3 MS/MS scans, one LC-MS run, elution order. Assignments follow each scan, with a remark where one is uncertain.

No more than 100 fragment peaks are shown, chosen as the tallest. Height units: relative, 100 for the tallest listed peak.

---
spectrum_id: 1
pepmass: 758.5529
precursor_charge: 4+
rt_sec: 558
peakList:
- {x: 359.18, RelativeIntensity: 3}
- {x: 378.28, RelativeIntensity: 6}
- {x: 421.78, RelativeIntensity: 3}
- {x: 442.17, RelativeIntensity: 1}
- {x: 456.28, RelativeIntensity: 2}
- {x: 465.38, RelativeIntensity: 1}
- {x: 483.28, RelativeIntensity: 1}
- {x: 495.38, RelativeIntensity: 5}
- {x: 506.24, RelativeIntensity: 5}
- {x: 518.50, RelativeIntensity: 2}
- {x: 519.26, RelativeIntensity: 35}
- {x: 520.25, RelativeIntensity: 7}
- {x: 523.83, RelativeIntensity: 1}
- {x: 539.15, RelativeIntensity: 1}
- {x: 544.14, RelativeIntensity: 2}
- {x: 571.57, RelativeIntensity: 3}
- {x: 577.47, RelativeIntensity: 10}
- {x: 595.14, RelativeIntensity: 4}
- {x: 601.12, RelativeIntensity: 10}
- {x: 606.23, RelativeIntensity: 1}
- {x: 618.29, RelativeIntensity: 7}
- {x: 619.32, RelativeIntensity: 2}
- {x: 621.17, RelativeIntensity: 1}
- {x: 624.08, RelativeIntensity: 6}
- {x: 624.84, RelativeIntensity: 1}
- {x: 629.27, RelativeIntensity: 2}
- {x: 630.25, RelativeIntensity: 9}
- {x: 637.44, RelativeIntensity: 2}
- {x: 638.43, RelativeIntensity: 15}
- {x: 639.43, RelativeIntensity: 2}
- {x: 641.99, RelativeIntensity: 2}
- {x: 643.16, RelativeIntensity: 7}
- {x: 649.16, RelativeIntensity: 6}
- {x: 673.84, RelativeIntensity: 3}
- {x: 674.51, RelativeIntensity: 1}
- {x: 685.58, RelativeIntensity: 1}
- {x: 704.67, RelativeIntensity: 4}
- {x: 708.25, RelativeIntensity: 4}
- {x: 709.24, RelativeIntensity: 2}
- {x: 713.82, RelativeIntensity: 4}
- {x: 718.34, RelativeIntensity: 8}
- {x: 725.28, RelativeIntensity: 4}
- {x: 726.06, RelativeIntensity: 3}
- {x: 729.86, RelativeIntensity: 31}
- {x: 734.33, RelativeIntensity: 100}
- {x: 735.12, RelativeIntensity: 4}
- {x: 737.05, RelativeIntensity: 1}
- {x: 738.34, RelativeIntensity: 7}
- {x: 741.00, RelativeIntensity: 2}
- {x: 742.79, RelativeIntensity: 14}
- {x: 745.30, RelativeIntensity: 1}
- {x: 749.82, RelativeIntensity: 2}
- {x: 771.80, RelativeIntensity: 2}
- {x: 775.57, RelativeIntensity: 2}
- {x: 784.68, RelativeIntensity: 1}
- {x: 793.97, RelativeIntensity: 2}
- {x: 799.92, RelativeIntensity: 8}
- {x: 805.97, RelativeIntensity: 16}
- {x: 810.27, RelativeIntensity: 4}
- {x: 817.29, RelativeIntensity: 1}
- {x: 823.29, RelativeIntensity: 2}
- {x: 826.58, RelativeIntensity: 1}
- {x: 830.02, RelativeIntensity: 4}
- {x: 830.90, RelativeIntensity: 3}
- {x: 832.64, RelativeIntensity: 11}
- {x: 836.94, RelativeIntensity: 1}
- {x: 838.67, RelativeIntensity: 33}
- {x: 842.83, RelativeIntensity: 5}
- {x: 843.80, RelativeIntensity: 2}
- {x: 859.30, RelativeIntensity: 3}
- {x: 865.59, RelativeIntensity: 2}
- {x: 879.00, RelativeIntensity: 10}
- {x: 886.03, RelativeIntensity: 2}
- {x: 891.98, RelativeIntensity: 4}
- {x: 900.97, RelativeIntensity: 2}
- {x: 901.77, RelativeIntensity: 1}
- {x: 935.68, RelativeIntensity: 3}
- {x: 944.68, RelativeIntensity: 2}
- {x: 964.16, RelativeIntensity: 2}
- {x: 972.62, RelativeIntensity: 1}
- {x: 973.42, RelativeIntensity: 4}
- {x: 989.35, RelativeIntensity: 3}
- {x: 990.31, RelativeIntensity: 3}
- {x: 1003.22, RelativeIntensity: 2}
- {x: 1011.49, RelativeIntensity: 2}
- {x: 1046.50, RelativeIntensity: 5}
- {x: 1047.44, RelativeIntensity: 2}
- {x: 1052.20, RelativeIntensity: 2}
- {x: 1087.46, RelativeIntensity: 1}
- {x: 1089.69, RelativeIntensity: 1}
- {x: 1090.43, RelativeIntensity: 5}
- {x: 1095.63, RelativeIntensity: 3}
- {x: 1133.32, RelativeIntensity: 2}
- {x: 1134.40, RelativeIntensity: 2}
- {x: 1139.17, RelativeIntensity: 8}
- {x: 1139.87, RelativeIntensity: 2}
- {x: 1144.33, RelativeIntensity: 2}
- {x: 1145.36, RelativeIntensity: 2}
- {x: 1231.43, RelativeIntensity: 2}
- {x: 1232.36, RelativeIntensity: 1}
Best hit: (tmt)-SSDVHSSGSSDAHMDASGPS(ph)DSDM(ox)PSR
P(correct): 95%
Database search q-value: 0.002 | Stretches of unproven order: S1-D3, S7-D11, A12-D15, G18-D21, S22-D23, P25-R27
What each peak is: y3 at 359.18; y4 at 506.24; b3 at 519.26; b3 iso1 at 520.25; b15^3 at 577.47; b16^3 at 601.12; b4 at 618.29; b4 iso1 at 619.32; b17^3 at 630.25; b11^2 at 638.43; y6 at 708.25; y6 iso1 at 709.24; parent-98^4 at 734.33; b13^2 or b21-98^3 at 742.79; y16-98^2 at 830.02; y24-18^3 or y24-17^3 at 832.64; y24^3 at 838.67; b15^2 at 865.59; y16^2 at 879.00; b16^2 at 900.97; y9-98 at 989.35; y21^2 at 1095.63; y22^2 at 1139.17; y10 at 1144.33; y10 iso1 at 1145.36; y11 at 1231.43; y11 iso1 at 1232.36

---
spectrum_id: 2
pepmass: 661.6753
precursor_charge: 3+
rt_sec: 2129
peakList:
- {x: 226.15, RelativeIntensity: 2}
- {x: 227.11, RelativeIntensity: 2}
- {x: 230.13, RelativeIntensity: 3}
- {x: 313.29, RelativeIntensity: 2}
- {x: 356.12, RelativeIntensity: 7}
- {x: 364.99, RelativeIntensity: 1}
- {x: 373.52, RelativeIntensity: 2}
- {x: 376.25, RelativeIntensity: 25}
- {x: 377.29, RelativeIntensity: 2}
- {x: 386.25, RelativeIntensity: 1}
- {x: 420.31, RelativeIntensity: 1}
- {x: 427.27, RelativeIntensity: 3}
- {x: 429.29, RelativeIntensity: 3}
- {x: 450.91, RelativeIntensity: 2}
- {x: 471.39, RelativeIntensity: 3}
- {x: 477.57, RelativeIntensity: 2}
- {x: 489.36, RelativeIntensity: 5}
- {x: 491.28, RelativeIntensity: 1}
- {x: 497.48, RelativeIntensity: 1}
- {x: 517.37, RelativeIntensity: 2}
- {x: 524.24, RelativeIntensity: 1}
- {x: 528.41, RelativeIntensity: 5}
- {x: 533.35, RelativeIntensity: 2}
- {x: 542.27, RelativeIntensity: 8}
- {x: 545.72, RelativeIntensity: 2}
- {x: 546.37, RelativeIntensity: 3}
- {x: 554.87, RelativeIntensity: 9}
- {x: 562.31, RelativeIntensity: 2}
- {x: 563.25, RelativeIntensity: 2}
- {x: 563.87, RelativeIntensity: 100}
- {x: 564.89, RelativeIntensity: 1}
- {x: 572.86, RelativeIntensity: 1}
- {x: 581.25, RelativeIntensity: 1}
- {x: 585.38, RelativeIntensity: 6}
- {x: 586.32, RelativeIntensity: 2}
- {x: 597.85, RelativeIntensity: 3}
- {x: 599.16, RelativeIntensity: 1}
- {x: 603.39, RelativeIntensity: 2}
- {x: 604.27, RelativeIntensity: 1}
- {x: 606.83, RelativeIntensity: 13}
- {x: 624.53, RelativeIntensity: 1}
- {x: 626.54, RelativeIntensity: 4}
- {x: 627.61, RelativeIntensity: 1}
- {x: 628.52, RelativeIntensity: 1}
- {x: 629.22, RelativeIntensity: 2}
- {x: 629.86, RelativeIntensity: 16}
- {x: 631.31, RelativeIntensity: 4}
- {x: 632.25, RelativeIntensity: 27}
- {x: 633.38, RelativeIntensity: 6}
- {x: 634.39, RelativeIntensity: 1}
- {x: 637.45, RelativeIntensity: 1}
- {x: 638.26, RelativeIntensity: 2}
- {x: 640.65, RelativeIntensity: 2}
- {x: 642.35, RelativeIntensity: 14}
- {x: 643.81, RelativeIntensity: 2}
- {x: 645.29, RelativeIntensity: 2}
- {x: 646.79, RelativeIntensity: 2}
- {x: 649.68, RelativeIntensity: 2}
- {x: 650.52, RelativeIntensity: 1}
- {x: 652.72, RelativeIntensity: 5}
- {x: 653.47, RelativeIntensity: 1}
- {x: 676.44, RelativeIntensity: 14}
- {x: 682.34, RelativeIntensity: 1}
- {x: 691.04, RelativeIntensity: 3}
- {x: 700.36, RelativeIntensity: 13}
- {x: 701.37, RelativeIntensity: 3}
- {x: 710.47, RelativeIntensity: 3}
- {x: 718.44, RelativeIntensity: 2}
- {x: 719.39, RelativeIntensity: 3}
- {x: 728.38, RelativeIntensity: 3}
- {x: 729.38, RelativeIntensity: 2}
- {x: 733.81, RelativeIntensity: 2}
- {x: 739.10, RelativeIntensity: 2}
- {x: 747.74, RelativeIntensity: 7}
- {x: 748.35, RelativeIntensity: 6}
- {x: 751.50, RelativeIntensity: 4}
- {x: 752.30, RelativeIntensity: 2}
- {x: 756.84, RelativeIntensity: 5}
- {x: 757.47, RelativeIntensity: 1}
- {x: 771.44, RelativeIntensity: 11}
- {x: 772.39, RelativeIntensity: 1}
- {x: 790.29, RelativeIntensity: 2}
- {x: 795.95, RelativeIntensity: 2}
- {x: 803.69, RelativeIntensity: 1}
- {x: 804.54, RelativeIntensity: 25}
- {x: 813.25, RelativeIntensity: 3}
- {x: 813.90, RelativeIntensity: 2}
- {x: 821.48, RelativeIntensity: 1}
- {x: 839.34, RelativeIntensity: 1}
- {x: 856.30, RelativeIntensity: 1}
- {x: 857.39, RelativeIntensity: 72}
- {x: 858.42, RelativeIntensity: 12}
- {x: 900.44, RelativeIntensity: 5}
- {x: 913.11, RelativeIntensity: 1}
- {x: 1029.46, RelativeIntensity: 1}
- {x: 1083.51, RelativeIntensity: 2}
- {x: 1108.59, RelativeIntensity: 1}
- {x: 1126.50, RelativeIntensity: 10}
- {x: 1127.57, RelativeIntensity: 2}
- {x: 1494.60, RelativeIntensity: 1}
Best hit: (tmt)-EASDPQPEEAD(-h2o)GGLK(tmt)
P(correct): 90%
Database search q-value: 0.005 | Stretches of unproven order: E1-S3, P5-Q6, P7-E8
What each peak is: y1 at 376.25; y1 iso1 at 377.29; y2-18 at 471.39; y2 at 489.36; b3 at 517.37; y3-18 at 528.41; b8-18^2 at 533.35; b8^2 at 542.27; y3 at 546.37; y9-18^2 at 554.87; y9^2 at 563.87; y4-18 at 585.38; b9-18^2 at 597.85; y4 at 603.39; y4 iso1 at 604.27; b9^2 at 606.83; b4 at 632.25; b10^2 at 642.35; y11^2 at 676.44; y5 at 700.36; b12-18^2 at 710.47; b12^2 at 719.39; y12^2 at 733.81; b13^2 at 747.74; y6 at 771.44; y6 iso1 at 772.39; b14^2 or y14-17^2 at 804.54; b6 at 857.39; b6 iso1 at 858.42; y7 at 900.44; b8 at 1083.51; y9 at 1126.50; y9 iso1 at 1127.57

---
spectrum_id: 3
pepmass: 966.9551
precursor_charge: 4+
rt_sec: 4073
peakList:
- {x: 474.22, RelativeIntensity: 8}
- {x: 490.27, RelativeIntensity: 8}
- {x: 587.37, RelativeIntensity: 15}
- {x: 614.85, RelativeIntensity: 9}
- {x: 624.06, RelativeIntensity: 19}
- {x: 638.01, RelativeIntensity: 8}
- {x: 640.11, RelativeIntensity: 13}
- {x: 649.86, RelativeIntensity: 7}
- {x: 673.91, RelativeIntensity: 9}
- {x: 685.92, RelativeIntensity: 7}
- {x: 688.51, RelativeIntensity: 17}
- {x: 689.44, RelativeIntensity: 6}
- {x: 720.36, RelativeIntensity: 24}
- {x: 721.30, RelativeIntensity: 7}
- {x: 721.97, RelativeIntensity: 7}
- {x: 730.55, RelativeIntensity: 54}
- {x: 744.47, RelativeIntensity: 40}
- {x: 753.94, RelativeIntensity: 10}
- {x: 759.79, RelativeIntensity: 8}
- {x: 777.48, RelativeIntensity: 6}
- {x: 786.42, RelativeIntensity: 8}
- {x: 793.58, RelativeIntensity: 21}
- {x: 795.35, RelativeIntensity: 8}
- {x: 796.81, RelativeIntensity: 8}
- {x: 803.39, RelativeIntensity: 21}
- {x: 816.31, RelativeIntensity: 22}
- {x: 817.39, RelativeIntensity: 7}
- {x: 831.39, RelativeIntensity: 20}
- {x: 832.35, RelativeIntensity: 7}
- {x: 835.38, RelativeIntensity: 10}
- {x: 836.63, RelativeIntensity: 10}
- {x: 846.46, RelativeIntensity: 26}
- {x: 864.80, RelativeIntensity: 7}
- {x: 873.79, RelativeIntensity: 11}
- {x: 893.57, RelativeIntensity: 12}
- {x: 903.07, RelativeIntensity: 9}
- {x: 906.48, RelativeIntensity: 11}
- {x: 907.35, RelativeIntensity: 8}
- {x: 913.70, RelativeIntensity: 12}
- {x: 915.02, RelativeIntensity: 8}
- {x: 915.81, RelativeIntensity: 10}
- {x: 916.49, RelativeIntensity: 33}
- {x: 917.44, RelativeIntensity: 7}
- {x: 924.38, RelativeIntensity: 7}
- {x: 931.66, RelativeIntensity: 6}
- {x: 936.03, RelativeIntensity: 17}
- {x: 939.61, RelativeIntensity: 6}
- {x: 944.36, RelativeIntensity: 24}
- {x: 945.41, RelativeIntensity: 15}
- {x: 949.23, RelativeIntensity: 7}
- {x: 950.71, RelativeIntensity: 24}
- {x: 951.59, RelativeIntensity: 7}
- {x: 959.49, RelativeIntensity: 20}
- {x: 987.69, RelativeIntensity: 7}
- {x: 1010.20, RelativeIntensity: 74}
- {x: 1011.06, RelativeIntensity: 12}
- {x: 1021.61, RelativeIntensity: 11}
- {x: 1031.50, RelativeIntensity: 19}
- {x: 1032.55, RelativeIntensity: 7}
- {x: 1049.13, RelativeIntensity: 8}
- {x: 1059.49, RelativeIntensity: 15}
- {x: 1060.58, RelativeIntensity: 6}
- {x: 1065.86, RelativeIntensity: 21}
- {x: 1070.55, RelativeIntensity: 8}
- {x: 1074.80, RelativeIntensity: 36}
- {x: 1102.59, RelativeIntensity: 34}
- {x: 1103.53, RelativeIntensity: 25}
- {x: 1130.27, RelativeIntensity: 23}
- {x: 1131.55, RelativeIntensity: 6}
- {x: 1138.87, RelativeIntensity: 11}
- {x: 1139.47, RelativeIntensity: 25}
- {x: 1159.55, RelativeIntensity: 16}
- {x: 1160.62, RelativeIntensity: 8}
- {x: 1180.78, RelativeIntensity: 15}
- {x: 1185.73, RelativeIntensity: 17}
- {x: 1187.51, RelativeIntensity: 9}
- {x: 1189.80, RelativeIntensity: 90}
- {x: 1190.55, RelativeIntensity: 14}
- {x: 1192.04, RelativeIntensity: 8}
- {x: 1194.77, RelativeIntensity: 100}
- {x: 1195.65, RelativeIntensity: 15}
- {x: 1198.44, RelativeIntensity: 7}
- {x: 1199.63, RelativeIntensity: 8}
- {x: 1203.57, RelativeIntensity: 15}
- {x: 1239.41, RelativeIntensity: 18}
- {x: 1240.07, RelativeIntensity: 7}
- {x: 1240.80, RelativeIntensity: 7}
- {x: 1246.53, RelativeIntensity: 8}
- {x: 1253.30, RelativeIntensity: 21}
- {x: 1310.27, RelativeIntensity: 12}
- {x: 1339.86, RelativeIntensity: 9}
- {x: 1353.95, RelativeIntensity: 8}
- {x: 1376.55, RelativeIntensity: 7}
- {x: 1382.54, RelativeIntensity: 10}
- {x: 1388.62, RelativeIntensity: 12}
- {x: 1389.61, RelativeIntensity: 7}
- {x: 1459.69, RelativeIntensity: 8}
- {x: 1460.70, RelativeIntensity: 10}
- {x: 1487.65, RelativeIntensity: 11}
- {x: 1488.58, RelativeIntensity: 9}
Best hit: unassigned

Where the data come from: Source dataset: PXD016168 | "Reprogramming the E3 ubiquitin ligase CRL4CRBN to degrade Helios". Taxon: Homo sapiens. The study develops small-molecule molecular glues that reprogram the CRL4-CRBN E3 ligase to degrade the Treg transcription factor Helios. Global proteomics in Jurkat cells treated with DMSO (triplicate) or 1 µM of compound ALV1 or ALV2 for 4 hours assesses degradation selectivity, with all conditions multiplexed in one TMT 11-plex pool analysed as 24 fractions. Proteolysis was carried out with trypsin. Spectra from Orbitrap Fusion Lumos, fragmentation method CID. Fragments were measured at unit resolution, so match them within 0.5 m/z.